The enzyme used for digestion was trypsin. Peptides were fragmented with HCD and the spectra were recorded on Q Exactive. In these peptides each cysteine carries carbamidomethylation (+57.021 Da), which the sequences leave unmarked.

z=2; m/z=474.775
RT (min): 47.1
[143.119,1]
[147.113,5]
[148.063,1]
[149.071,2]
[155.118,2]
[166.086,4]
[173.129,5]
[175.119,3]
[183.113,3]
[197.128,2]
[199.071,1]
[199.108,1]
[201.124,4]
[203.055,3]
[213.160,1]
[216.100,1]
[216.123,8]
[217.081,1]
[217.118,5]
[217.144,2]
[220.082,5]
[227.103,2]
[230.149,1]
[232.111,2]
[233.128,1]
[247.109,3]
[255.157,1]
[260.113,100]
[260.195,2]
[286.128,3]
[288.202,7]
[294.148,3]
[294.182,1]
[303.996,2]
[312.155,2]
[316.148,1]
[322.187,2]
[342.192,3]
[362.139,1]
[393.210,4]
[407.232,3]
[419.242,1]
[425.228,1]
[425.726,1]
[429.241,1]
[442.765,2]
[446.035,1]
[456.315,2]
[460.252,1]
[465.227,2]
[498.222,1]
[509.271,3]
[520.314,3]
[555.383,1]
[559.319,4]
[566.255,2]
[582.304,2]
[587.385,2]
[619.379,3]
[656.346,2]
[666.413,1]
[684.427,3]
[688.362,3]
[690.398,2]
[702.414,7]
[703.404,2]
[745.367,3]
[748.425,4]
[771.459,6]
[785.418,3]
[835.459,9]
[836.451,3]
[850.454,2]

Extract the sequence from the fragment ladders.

Neutral mass 947.535 Da (precursor m/z 474.775, 2+).

y ladder, starting at 19.018 for water plus a proton, read from the C-terminus:
y1 147.113: +128.095 = K
y2 294.148: +147.035 = M(+15.99)
y3 407.232: +113.084 = L/I
y4 520.314: +113.082 = L/I
y5 619.379: +99.065 = V
y6 748.425: +129.046 = E
y7 835.459: +87.034 = S
Last y ion to MH+: 113.08 = L/I

The spectrum matches ISEVLLM[Oxidation]K, whose calculated mass is 947.536 Da. Caveat: nothing in these steps tells L from I.

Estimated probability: 99%
Assigned peaks: 147.113 is y1; 173.129 is a2; 183.113 is b2-H2O; 201.124 is b2; 230.149 is y2-CH4SO; 294.148 is y2; 312.155 is b3-H2O; 407.232 is y3; 456.315 is y4-CH4SO; 520.314 is y4; 555.383 is y5-CH4SO; 619.379 is y5; 684.427 is y6-CH4SO; 748.425 is y6; 771.459 is y7-CH4SO; 835.459 is y7
Further peaks fit a co-eluting peptide: YPEVGDLR, charge 2, m/z 474.74; its peaks: 175.119 is y1; 288.202 is y2; 460.252 is y4; 559.319 is y5; 688.362 is y6; 785.418 is y7